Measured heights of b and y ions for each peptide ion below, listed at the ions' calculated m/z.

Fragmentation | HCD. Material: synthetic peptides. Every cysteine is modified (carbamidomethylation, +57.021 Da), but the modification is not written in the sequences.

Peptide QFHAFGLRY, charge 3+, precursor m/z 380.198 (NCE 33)
182.081 ... 0.092 <y1>
276.134 ... 0.038 <b2>
328.182 ... 0.031 <y5++>
338.182 ... 0.354 <y2>
413.193 ... 0.070 <b3>
432.230 ... 0.076 <y7++>
451.266 ... 0.334 <y3>
508.288 ... 1.000 <y4>
655.356 ... 0.376 <y5>
726.393 ... 0.365 <y6>
863.452 ... 0.024 <y7>

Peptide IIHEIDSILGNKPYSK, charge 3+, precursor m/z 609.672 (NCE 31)
147.113 ... 0.382 <y1>
199.108 ... 0.157 <y3++>
227.175 ... 0.125 <b2>
234.145 ... 0.095 <y2>
364.234 ... 0.226 <b3>
368.703 ... 0.060 <y6++>
397.208 ... 0.138 <y3>
397.214 ... 0.138 <y7++>
453.756 ... 0.371 <y8++>
493.277 ... 0.192 <b4>
494.261 ... 0.484 <y4>
553.814 ... 0.108 <y10++>
606.361 ... 0.125 <b5>
622.356 ... 0.080 <y5>
667.869 ... 0.156 <y12++>
721.388 ... 0.083 <b6>
732.391 ... 0.324 <y13++>
736.399 ... 0.175 <y6>
793.420 ... 1.000 <y7>
800.920 ... 0.918 <y14++>
808.420 ... 0.585 <b7>
906.504 ... 0.424 <y8>
921.504 ... 0.196 <b8>

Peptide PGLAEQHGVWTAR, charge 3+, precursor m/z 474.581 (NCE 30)
155.081 ... 0.391 <b2>
175.119 ... 0.221 <y1>
268.166 ... 0.134 <b3>
339.203 ... 0.118 <b4>
347.204 ... 0.090 <y3>
367.185 ... 0.144 <b7++>
395.696 ... 0.235 <b8++>
413.720 ... 0.235 <y7++>
468.245 ... 0.080 <b5>
477.749 ... 0.099 <y8++>
533.283 ... 0.436 <y4>
542.270 ... 0.078 <y9++>
577.789 ... 0.496 <y10++>
596.304 ... 0.152 <b6>
632.352 ... 0.165 <y5>
634.331 ... 0.220 <y11++>
662.841 ... 1.000 <y12++>
689.373 ... 0.639 <y6>
826.432 ... 0.207 <y7>
1083.533 ... 0.060 <y9>

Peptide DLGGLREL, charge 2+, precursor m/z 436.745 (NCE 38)
132.102 ... 0.101 <y1>
229.118 ... 0.073 <b2>
286.140 ... 0.008 <b3>
371.198 ... 0.013 <b7++>
417.246 ... 0.058 <y3>
530.330 ... 0.041 <y4>
587.351 ... 0.118 <y5>
644.373 ... 1.000 <y6>
757.457 ... 0.029 <y7>

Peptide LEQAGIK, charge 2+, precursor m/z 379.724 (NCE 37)
147.113 ... 0.512 <y1>
243.134 ... 0.433 <b2>
260.197 ... 0.036 <y2>
317.218 ... 0.048 <y3>
645.357 ... 1.000 <y6>